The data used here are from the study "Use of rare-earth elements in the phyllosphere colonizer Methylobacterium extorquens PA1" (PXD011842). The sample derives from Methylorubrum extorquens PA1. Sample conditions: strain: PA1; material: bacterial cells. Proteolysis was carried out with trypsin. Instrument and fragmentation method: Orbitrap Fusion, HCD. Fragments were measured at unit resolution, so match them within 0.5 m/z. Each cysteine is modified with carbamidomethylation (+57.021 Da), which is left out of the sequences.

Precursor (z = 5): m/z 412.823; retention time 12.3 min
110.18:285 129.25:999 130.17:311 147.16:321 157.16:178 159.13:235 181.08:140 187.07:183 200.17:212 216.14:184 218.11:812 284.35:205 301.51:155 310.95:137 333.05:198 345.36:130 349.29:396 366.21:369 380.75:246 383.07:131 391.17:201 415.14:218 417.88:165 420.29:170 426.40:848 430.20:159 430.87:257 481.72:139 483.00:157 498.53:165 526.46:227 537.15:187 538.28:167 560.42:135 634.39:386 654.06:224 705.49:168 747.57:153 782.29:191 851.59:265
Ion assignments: 147.16 (y1), 218.11 (y2), 333.05 (y3), 560.42 (y5), 349.29 (y6^2), 851.59 (y8), 426.40 (y8^2), 483.00 (y9^2), 187.07 (b2), 654.06 (b14^2), 129.25 (y1-H2O), 200.17 (y2-H2O), 159.13 (a2), 415.14 (y4-NH3 or a5), 110.18 (immonium H)
Match: VSQGAKPGEGGQLPGHKVDAK
Est. probability: 99%
Chemical formula: C88H146N28O29; Residues whose order the peaks leave open: V1-S2, Q3-Q12, K17-V18